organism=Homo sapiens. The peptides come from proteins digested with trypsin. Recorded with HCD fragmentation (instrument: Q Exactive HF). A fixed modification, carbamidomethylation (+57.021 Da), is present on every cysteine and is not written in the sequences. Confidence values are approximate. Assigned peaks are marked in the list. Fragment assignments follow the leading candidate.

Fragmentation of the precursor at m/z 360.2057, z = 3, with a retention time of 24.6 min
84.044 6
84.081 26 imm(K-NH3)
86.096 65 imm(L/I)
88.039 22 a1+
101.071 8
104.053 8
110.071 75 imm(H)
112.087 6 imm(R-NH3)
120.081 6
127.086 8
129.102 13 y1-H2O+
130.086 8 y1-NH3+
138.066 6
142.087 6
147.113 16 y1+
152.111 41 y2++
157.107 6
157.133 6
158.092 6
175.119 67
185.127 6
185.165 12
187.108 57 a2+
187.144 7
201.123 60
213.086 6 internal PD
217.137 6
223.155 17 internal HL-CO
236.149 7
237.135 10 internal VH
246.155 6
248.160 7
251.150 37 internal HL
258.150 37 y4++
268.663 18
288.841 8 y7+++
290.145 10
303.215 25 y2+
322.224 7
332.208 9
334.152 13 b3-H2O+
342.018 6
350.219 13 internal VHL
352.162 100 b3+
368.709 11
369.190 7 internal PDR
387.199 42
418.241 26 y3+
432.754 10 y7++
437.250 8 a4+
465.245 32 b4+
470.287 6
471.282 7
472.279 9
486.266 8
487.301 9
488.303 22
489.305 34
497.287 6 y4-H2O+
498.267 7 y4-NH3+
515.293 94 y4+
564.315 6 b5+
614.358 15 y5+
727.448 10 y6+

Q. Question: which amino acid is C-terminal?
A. Lysine, written K.

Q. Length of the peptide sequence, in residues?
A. Peptide length = 9 residues.

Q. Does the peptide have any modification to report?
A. Modifications to report: none.

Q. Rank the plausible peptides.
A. DVHLVPDRK
Est. probability: 0.99